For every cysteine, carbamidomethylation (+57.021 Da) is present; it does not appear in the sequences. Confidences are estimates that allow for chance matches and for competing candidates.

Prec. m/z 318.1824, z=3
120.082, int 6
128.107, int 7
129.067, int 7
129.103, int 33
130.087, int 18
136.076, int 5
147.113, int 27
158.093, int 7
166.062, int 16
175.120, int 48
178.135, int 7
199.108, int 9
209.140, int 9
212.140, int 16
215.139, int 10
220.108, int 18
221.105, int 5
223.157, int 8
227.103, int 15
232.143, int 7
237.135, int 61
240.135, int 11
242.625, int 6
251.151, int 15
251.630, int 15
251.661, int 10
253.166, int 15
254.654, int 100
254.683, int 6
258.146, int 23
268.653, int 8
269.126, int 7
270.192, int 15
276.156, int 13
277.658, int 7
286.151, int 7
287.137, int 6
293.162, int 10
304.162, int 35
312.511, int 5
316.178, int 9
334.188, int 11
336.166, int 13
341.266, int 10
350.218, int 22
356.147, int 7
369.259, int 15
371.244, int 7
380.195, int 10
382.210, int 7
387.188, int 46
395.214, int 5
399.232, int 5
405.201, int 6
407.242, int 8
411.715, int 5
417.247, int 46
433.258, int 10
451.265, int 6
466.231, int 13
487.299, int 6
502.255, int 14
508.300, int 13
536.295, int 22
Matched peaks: y1 +R = 175.120 | y2 +E = 304.162 | y3 +L = 417.247 | y4++ +H = 277.658 | b2 +LR = 270.192 | b3 +E = 399.232 | b4 +H = 536.295 | b4++ = 268.653 | y1-NH3 = 158.093 | y2-H2O = 286.151 | y2-NH3 = 287.137 | y6-NH3++ = 411.715 | b2-NH3 = 253.166 | b3-NH3 = 382.210 | a3 = 371.244 | a4 = 508.300 | parent-NH3+++ = 312.511 | int. EHL = 380.195
Possible peptides: {"LREHLER": 0.98}
Elemental formula: C40H69N15O12
Mass error: +0.4 ppm
Measured neutral mass: 951.525 Da
Another precursor seems to contribute: VHLTPEEK [z=3] - y1 = 147.113 | b2 = 237.135 | y2 = 276.156 | b3 = 350.218 | y3 = 405.201 | b4 = 451.265 | y4 = 502.255

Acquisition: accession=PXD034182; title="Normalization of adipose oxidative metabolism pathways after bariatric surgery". The sample was obtained from Homo sapiens. Recorded for this sample: material: subcutaneous abdominal adipose tissue; clinical group: morbid obesity; time: baseline (at surgery). Digested with trypsin. Data were collected with HCD fragmentation on Q Exactive HF.